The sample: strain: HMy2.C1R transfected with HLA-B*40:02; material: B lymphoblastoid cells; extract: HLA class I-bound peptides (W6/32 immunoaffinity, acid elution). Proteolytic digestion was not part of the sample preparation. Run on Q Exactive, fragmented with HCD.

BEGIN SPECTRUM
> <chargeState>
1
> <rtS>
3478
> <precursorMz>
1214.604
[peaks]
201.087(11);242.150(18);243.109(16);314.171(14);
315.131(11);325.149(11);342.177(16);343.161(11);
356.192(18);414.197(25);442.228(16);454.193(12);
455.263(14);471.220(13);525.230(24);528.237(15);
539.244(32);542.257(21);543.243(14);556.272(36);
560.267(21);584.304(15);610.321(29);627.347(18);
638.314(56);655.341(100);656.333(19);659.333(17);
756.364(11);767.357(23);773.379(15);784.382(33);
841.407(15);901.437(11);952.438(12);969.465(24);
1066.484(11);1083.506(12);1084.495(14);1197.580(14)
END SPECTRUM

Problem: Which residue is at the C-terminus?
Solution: Leucine or isoleucine, written L/I.

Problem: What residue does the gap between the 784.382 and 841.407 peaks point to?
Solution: Gap: 57.025 | Match: glycine (G) | Residue mass: 57.021

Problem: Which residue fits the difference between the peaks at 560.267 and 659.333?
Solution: The residue mass of valine (V) is 99.068, which matches the gap of 99.066.

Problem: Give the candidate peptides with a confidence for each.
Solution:
* AEIQNVEGQNL (99%)

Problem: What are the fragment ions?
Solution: 201.087 -> b2; 242.150 -> int(IQ); 243.109 -> int(QN); 314.171 -> b3; 315.131 -> int(EGQ); 325.149 -> int(NVE-H2O); 342.177 -> int(QNV); 343.161 -> int(NVE); 356.192 -> y3-H2O; 414.197 -> int(VEGQ); 442.228 -> b4; 455.263 -> int(IQNV); 471.220 -> int(QNVE); 539.244 -> b5-NH3; 542.257 -> y5-H2O; 543.243 -> y5-NH3; 556.272 -> b5; 560.267 -> y5; 627.347 -> a6; 638.314 -> b6-NH3; 655.341 -> b6; 659.333 -> y6; 767.357 -> b7-NH3; 773.379 -> y7; 784.382 -> b7; 841.407 -> b8; 901.437 -> y8; 952.438 -> b9-NH3; 969.465 -> b9; 1066.484 -> b10-NH3; 1083.506 -> b10; 1197.580 -> precursor-NH3

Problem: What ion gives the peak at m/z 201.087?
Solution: The ion observed at m/z 201.087 is b2. It represents the first 2 residues (AE), charge 1+.

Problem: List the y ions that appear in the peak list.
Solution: y5, y6, y7 and y8.

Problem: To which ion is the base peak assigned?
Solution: The ion at m/z 655.341 is b6, corresponding to the first 6 residues (AEIQNV), charge 1+.